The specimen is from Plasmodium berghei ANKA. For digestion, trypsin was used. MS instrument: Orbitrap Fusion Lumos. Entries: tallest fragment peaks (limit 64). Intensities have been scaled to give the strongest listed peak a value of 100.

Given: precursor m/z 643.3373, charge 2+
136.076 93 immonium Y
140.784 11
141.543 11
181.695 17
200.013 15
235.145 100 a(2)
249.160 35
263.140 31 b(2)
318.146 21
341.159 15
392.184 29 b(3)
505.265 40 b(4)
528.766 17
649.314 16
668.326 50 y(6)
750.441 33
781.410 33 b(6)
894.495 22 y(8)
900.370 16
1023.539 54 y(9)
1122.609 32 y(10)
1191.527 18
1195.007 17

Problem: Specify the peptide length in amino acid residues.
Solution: It has 11 residues.

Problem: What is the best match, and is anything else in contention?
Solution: YVELLYTAADK
P(correct): 99%
Other contenders: none